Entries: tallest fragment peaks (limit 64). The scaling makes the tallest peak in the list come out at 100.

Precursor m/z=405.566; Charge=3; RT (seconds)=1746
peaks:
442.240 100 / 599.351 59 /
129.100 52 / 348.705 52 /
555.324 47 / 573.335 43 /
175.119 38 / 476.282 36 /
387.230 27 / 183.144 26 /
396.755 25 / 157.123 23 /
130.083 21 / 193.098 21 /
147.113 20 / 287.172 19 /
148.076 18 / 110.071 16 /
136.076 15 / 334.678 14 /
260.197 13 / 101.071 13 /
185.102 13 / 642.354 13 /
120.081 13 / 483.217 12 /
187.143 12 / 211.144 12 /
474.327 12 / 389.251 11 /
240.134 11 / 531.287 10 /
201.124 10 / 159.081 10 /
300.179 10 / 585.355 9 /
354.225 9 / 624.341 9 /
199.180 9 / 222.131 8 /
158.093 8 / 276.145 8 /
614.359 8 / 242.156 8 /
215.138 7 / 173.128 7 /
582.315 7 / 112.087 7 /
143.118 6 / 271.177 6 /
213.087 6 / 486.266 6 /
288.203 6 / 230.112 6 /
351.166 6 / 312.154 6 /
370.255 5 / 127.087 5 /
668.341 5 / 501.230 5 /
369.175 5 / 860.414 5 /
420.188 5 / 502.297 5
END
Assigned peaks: 112.087 (R-17 immonium) | 158.093 (y1-17) | 175.119 (y1) | 271.177 (y2-17) | 287.172 (y5^2) | 288.203 (y2) | 387.230 (y7^2) | 389.251 (y3) | 442.240 (b3) | 476.282 (y4) | 555.324 (b4) | 573.335 (y5) | 614.359 (a5) | 624.341 (b5-18) | 642.354 (b5)
Proposed sequence: [+57.0215]-RIDISPSTLR
Certainty: 0.60
Next best: RID[+57.0215]ISPSTLR (prob. 0.10)
Positional isomers that this scan does not fully resolve.
Observed mass: 1213.676 Da

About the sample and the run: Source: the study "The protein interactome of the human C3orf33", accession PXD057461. Species of origin: Homo sapiens. The study maps the protein interaction partners of the poorly characterised human protein C3orf33. U2OS cells stably expressing C3orf33 with an N-terminal or C-terminal 3xFlag tag were used for anti-Flag affinity purification followed by mass spectrometry. Recorded for this sample: strain: U2OS; material: cells; genotype: stable expression of 3xFlag-tagged C3orf33; treatment: anti-Flag affinity purification; medium: DMEM high glucose with 10% FBS; extract: anti-Flag bead eluate (3xFlag peptide competition). Digested with trypsin. The data come from Q Exactive.